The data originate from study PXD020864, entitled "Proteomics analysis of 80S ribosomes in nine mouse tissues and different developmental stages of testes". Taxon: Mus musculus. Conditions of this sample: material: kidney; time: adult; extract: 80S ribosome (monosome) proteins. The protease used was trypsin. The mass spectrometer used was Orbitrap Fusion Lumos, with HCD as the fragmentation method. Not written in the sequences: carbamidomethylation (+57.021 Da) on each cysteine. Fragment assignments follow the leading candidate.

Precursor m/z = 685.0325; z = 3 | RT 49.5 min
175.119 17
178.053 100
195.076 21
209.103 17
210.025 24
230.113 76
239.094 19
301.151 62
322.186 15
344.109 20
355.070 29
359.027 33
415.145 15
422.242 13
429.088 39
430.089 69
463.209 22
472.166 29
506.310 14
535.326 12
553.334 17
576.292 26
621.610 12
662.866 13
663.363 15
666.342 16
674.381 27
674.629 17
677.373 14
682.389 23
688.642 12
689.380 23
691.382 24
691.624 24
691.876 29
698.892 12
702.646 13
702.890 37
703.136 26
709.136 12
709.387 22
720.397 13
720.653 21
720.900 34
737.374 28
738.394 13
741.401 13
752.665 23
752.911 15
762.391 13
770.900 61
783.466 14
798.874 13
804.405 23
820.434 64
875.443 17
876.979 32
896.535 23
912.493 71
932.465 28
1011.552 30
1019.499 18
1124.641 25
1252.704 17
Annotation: y1 at 175.12, y7 at 896.54, y8 at 1011.55, y9 at 1124.64, y10 at 1252.70, y12^2+ at 770.90, y13^2+ at 820.43, y14^2+ at 876.98, y15^2+ at 912.49, b2 at 230.11, b3 at 301.15, y12-NH3^2+ at 762.39
First choice: TQAIVCQQLDLTHLKER 99%
Formula: C87H149N27O28S | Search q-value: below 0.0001 | Taxon: Mus musculus | Precursor neutral mass: 2052.076 Da
Further peaks fit a co-eluting peptide: AHILACAPSNSGADLLCQR (3+, m/z 685.34): b2 at 209.10, b3 at 322.19, y3 at 463.21, b5 at 506.31, y4 at 576.29, b6 at 666.34, y5 at 689.38, b7 at 737.37, y6 at 804.41, y7 at 875.44, y8 at 932.47, y9 at 1019.50